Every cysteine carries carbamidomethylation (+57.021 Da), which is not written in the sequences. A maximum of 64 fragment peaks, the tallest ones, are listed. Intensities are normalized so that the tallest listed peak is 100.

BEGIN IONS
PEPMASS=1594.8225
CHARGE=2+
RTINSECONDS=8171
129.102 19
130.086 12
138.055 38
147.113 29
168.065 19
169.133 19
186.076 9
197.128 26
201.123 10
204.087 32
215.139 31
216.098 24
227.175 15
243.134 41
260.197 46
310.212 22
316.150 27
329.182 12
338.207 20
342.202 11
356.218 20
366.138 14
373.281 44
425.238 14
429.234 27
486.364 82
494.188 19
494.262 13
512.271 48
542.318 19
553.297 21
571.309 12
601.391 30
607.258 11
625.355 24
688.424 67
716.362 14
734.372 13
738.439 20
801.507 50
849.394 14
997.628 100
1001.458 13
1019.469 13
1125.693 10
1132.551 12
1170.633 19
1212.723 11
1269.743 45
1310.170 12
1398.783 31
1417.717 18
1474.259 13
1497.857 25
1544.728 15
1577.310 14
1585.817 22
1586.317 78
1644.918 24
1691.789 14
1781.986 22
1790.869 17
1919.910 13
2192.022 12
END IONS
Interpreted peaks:
- 147.113: y(1) +K
- 260.197: y(2) +L
- 373.281: y(3) +L
- 486.364: y(4) +L
- 601.391: y(5) +D
- 688.424: y(6) +S
- 801.507: y(7) +L
- 997.628: y(9) +PV
- 1125.693: y(10) +Q
- 1212.723: y(11) +S
- 1269.743: y(12) +G
- 1398.783: y(13) +E
- 1497.857: y(14) +V
- 1644.918: y(15) +F
- 1781.986: y(16) +H
- 1170.633: y(21)²⁺
- 243.134: b(2) +EI
- 356.218: b(3) +L
- 571.309: b(5) +SQ
- 734.372: b(6) +Y
- 849.394: b(7) +D
- 1544.728: b(13)
- 1691.789: b(14) +F
- 1790.869: b(15) +V
- 1919.910: b(16) +E
- 2192.022: b(19) +GSQ
- 129.102: y(1)-H2O
- 130.086: y(1)-NH3
- 338.207: b(3)-H2O
- 425.238: b(4)-H2O
- 553.297: b(5)-H2O
- 716.362: b(6)-H2O
- 1019.469: b(9)-H2O
- 1132.551: b(10)-H2O
- 215.139: a(2)
- 1585.817: precursor-H2O²⁺
- 1586.317: precursor-NH3²⁺
- 169.133: int(PV-CO)
- 197.128: int(PV)
- 201.123: int(LS)
- 216.098: int(SQ)
- 227.175: int(IL)
- 310.212: int(PVL)
- 316.150: int(LSD)
- 329.182: int(LSQ)
- 342.202: int(DLL)
- 429.234: int(LSDL)
- 494.188: int(SQYD)
- 512.271: int(PVLSD)
- 625.355: int(PVLSDL)
Top hit: EILSQYDSTIQEHFVEGSQPVLSDLLLK [0.99]
Chemical formula: C143H226N34O48 | Monoisotopic mass: 3187.6289 Da | Error: +0.5 ppm | Share of listed intensity explained: 85% | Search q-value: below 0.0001 | Measured neutral mass: 3187.630 Da

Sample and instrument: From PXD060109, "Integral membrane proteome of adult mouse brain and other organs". Species: Mus musculus. Sample conditions: genotype: wild type; material: kidney; extract: integral membrane fraction (carbonate-extracted); time: adult. Digested with trypsin.